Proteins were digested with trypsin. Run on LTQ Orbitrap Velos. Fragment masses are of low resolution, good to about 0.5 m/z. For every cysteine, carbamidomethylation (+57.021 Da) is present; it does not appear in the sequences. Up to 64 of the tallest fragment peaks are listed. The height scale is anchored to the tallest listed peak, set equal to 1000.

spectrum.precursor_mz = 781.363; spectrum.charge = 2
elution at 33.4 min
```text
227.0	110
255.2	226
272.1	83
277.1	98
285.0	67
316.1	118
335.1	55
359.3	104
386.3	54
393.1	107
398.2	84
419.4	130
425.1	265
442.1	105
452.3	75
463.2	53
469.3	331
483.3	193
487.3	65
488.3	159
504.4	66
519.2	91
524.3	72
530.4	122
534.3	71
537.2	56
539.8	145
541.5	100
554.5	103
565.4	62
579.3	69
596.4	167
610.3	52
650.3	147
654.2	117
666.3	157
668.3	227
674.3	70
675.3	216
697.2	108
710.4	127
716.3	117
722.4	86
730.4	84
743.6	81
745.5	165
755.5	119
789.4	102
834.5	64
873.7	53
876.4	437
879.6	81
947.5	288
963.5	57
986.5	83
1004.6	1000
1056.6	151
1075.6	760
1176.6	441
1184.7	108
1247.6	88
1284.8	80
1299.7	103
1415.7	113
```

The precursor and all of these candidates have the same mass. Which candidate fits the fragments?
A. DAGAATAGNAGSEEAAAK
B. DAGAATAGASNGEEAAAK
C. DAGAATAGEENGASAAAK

Answer: B
The b and y ions that match come to 8 for A, 11 for B and 9 for C.

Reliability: 99%
Peak identities:
- 1004.6: y(11)
- 1075.6: y(12)
- 1176.6: y(13)
- 876.4: y(9)
- 469.3: b(6)-18
- 947.5: y(10)
- 668.3: b(9)-18
- 675.3: y(7)
- 1056.6: b(13)-17
- 530.4: a(7)
- 755.5: b(10)-18
- 1415.7: b(17)
- 789.4: y(8)
- 1247.6: y(14)
- 986.5: y(11)-18
- 487.3: b(6)
- 386.3: b(5)